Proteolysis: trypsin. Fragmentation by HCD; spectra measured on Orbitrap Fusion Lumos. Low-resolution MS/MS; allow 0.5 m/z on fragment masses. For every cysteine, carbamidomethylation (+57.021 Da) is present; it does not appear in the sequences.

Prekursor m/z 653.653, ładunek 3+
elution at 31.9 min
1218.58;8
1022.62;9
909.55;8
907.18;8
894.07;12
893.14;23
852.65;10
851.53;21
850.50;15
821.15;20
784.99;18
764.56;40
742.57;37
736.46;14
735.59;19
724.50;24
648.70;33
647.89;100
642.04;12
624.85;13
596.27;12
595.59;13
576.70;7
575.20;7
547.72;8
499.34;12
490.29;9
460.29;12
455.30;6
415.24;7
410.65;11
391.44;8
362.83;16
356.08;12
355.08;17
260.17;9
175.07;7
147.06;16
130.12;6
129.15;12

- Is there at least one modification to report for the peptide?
  No, none.

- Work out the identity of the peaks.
  260.17 y2 +LK; 391.44 y3 +M; 490.29 y4 +V; 764.56 y13++; 821.15 y14++ +L; 576.70 y15+++ +S; 893.14 y16++ +G; 624.85 y17+++ +S; 175.07 b2 +SS; 735.59 b14++; 784.99 b15++ +V; 850.50 b16++ +M; 907.18 b17++ +L; 129.15 y1-H2O; 415.24 b5-NH3; 147.06 y1 or a2; 647.89 precursor-H2O+++

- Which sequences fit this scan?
  SSGSLGHRPSQEMDVMLK - 99%

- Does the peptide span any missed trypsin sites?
  No, none.